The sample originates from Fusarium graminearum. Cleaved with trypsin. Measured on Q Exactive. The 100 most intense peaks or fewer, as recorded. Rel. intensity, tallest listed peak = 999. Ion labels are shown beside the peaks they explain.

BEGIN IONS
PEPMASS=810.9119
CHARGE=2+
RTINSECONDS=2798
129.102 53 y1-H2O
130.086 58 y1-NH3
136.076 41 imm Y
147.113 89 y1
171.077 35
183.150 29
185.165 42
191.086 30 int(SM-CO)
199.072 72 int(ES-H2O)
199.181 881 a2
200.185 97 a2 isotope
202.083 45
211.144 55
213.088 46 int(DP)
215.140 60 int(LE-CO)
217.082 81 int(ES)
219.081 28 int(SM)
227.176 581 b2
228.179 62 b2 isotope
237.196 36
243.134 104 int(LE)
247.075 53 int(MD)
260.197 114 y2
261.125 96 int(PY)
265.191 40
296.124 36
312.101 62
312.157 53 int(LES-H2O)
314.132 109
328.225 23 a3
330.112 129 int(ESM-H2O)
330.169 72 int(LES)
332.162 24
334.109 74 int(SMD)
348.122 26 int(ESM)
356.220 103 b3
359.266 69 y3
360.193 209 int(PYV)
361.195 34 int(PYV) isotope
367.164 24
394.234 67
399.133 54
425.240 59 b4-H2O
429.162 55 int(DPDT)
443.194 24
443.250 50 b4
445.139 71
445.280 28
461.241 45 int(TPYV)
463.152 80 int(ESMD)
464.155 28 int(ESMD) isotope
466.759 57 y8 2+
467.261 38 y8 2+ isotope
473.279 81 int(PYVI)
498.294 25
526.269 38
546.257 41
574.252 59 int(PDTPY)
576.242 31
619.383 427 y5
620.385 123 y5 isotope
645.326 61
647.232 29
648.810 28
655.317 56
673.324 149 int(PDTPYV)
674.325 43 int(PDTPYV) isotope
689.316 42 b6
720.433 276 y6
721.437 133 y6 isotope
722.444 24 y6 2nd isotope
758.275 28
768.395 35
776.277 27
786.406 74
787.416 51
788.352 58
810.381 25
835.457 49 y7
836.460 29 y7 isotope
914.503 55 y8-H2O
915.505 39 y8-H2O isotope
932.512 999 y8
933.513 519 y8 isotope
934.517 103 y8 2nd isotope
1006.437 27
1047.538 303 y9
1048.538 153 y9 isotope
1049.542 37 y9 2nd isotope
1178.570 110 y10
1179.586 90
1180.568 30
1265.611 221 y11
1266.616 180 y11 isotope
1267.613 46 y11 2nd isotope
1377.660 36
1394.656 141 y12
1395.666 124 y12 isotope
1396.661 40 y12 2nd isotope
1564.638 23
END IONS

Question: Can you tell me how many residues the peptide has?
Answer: The peptide is 14 residues long.

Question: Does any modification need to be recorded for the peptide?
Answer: None.

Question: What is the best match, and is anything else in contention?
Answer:
  LLESMDPDTPYVIK (0.99)

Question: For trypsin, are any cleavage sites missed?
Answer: No missed sites.